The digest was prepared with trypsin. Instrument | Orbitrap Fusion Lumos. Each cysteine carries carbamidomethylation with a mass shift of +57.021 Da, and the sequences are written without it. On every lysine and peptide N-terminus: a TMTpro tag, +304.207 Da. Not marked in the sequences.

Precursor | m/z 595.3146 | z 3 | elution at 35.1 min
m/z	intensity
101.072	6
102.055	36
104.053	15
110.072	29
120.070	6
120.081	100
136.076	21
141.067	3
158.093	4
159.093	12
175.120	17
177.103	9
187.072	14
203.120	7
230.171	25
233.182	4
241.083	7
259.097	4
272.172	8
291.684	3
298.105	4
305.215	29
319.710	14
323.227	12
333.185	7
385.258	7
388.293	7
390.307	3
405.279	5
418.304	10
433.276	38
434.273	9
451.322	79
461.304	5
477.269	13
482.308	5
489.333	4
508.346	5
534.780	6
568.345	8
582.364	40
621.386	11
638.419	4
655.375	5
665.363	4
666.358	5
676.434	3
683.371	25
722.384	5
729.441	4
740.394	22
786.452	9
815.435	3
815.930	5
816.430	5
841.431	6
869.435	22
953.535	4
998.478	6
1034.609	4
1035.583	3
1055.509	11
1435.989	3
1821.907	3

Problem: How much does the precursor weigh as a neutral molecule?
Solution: 1782.922 Da, where the mass equals 3 times (m/z − 1.00728).

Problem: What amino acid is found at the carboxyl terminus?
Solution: K, that is, lysine.

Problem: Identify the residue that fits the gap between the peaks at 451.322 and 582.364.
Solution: Here the gap is 131.042, a match for methionine (M) with its residue mass of 131.040.

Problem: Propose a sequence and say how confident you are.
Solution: QYSGEEGFMK
P(correct): 0.99

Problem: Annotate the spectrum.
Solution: 120.081 F immonium; 451.322 y_1; 582.364 y_2; 433.276 b_1; 102.055 E immonium; 305.215 whole tag; 683.371 b_3; 869.435 b_5; 740.394 b_4; 136.076 Y immonium; 104.053 M immonium; 187.072 internal GE; 1055.509 b_7; 786.452 y_4; 568.345 a_2; 998.478 b_6; 101.072 Q immonium; 405.279 a_1; 722.384 b_4-18; 655.375 a_3; 729.441 y_3; 665.363 b_3-18; 291.684 y_2(2+)

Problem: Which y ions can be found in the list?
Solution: y1, y2, y3 and y4.

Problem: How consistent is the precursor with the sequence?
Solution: The calculated m/z equals 595.3109; accordingly, the error equals +6.3 ppm.